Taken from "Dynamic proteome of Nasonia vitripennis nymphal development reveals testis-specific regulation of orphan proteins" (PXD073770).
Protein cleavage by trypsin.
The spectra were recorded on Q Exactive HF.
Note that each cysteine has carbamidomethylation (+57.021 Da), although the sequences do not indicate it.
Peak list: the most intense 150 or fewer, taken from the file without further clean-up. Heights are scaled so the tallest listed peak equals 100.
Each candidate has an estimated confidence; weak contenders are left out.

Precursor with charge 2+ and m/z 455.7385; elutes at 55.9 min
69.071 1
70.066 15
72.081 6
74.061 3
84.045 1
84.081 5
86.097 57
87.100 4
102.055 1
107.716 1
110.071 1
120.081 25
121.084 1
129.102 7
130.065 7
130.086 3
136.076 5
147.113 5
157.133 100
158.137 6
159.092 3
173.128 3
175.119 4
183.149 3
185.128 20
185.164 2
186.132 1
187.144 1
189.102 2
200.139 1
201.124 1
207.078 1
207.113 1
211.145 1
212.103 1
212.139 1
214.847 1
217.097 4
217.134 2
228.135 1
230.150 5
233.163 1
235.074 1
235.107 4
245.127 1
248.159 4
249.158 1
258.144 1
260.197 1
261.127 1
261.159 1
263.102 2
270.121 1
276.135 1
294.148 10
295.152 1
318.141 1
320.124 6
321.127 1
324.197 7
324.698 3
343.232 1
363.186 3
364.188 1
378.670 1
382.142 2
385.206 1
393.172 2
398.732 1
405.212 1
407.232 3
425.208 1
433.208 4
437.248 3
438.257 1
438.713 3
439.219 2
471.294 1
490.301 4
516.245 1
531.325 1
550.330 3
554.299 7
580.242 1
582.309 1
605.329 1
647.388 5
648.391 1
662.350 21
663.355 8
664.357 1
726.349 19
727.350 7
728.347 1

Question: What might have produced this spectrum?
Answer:
  AIGDFLM[Oxidation]K (prob. 0.99)

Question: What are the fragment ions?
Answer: a(2) at 157.133, immonium L/I at 86.097, immonium F at 120.081, y(6)-CH4SO at 662.350, b(2) at 185.128, y(6) at 726.349, y(2) at 294.148, y(6)-CH4SO 13C at 663.355, y(1)-H2O at 129.102, y(6) 13C at 727.350, y(4) at 554.299, internal-GDF at 320.124, a(2) 13C at 158.137, y(1) at 147.113, y(2)-CH4SO at 230.150, immonium K-NH3 at 84.081, y(4)-CH4SO at 490.301, internal-DF-CO at 235.107, internal-IGDF at 433.208, immonium L/I 13C at 87.100, y(1)-NH3 at 130.086, y(3) at 407.232, internal-DF at 263.102, y(6) 13C2 at 728.347, y(2) 13C at 295.152, b(2) 13C at 186.132, y(2)-H2O at 276.135, immonium F 13C at 121.084, y(5)-CH4SO at 605.329, y(3)-CH4SO at 343.232, internal-GDF 13C at 321.127, internal-LM[Oxidation] at 261.127, internal-FL at 261.159, y(6)-CH4SO 13C2 at 664.357, internal-FL-CO at 233.163

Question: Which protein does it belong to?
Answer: Dipeptidyl peptidase 3 (100117644, A0A7M7H393), residues 666 to 673.

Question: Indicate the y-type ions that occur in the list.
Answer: y1, y2, y3, y4 and y6.

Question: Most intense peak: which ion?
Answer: m/z 157.133, ion a(2), the first 2 residues (AI), charge 1+, minus CO.